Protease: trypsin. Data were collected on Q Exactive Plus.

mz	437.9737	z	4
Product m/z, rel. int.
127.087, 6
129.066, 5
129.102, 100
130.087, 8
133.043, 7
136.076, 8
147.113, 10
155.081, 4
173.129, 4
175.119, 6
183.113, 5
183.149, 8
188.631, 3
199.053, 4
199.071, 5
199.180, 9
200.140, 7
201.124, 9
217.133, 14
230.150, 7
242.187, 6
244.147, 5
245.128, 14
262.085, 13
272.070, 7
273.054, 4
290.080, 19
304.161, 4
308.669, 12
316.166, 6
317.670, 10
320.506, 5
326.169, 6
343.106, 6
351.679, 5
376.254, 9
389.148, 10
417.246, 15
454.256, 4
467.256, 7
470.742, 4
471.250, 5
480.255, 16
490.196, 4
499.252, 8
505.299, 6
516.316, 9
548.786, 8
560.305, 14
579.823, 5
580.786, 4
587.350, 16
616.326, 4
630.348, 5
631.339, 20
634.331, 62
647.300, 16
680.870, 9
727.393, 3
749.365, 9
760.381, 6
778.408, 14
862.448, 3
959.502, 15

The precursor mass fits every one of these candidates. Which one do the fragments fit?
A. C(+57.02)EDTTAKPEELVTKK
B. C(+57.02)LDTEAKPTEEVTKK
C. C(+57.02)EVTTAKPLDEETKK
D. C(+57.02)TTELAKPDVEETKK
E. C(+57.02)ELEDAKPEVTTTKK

The answer is C, C(+57.02)EVTTAKPLDEETKK. Series b and y, matched ions: 4 for A, 8 for B, 16 for C, 7 for D and 5 for E.

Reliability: very high, 99%
Assigned peaks:
y1-H2O: 129.102
y1-NH3: 130.087
a1: 133.043
y1: 147.113
int VT-CO: 173.129
int VT-H2O: 183.113
y3++: 188.631
int AK: 200.140
int VT: 201.124
int TK: 230.150
y4-H2O++: 244.147
a2: 262.085
b2-H2O: 272.070
b2: 290.080
y5-H2O++: 308.669
y5++: 317.670
y8+++: 320.506
int PLD: 326.169
y3: 376.254
b3: 389.148
y8-H2O++: 471.250
y8++: 480.255
b4: 490.196
y4: 505.299
y10++: 579.823
y5-H2O: 616.326
y11++: 630.348
y12++: 680.870
y6: 749.365
y7: 862.448
y8: 959.502